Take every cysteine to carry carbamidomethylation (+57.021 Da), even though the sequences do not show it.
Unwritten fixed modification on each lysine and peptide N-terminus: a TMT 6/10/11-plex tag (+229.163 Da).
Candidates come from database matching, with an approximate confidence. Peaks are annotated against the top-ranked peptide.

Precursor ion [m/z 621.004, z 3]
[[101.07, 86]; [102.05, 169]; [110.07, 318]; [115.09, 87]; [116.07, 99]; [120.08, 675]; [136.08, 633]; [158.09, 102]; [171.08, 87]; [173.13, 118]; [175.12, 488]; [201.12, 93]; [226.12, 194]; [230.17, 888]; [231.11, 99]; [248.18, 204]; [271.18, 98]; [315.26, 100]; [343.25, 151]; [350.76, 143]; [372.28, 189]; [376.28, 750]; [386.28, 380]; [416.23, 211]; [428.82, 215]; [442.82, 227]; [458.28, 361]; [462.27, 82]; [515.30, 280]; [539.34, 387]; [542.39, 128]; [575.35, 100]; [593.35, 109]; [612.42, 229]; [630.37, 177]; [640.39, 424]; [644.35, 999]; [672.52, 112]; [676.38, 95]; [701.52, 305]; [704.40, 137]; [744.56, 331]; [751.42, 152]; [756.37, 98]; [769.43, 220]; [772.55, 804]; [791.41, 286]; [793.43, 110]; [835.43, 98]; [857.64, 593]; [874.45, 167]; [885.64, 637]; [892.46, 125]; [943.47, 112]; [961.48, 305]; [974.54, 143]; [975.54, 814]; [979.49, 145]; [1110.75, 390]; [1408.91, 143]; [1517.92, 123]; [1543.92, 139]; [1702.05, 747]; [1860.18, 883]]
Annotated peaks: 102.05 = imm E, 120.08 = imm F, 136.08 = imm Y, 230.17 = cleaved tag, 376.28 = y1, 416.23 = b2, 515.30 = b3, 539.34 = y2, 640.39 = y3, 644.35 = b4, 751.42 = y4-H2O, 769.43 = y4, 791.41 = b5, 874.45 = b6-H2O, 892.46 = b6, 961.48 = b7-H2O, 979.49 = b7
Call: GEVEFTSLETYK (very strong)
Modifications: only the fixed ones
Calculated monoisotopic mass: 1859.9922 Da
Explained intensity: 37%
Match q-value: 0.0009
Protein match: D-beta-hydroxybutyrate dehydrogenase, mitochondrial (BDH1, Q02338)
Position in protein: 151-162
Taxon: Homo sapiens
Neutral mass: 1859.990 Da
Termini: one end was not made by the enzyme
Order not shown by the fragments: G1-E2

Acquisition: Species: Homo sapiens. Experimental condition: material: esophageal biopsy; multiplexed: Barrett's esophagus, paired adjacent normal and non-Barrett's control biopsies. Proteolysis was carried out with trypsin. The instrument in this experiment was Q Exactive HF-X. These are deconvoluted peaks, so an ion of higher charge, the precursor included, can appear at its 1+ m/z.